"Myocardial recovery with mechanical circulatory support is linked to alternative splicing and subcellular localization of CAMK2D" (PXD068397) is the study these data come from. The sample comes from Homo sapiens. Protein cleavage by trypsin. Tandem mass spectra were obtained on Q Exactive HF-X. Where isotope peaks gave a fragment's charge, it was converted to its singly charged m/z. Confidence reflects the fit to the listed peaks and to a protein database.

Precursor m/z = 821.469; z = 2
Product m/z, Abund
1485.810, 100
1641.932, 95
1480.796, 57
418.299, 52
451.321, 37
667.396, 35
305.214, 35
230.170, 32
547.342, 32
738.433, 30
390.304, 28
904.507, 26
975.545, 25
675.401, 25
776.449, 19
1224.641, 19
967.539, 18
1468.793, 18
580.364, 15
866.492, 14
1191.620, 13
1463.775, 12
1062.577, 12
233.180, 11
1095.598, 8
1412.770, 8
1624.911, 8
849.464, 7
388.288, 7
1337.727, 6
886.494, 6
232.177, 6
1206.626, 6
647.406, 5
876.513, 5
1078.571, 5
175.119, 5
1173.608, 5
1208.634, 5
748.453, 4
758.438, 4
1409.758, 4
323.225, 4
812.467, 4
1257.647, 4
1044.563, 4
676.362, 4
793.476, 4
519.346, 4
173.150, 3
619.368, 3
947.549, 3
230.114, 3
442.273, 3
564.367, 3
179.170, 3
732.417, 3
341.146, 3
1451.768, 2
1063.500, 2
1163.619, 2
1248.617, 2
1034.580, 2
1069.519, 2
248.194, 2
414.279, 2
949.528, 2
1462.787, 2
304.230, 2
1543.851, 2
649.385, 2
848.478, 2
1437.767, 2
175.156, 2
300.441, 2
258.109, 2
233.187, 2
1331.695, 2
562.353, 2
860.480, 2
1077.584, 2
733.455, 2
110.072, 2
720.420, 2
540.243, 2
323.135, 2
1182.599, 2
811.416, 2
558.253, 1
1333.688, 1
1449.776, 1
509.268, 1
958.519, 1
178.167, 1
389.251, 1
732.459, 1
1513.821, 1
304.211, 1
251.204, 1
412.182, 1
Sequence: [+304.2071]-IEQTQASEK[+304.2071] (99%)
PTMs: a TMTpro tag on the N-terminus and a TMTpro tag on K9
Monoisotopic mass: 1640.9230 Da
Intensity explained: 62%
Protein match: Laminin subunit alpha-4 (LAMA4, Q16363)
Organism: Homo sapiens
Residues the ladder does not order: none
What each peak is: 451.32 y1+, 580.36 y2+, 667.40 y3+, 738.43 y4+, 866.49 y5+, 967.54 y6+, 1095.60 y7+, 1224.64 y8+, 418.30 b1+, 547.34 b2+, 675.40 b3+, 776.45 b4+, 904.51 b5+, 975.55 b6+, 1062.58 b7+, 1191.62 b8+, 562.35 y2-H2O+, 649.39 y3-H2O+, 720.42 y4-H2O+, 848.48 y5-H2O+, 849.46 y5-NH3+, 949.53 y6-H2O+, 1077.58 y7-H2O+, 1078.57 y7-NH3+, 1206.63 y8-H2O+, 758.44 b4-H2O+, 886.49 b5-H2O+, 958.52 b6-NH3+, 1044.56 b7-H2O+, 1173.61 b8-H2O+, 390.30 a1+, 519.35 a2+, 647.41 a3+, 748.45 a4+, 876.51 a5+, 947.55 a6+, 1034.58 a7+, 1163.62 a8+, 812.47 parent-H2O++, 1641.93 parent+, 230.11 int. QT, 258.11 int. EQ, 305.21 intact tag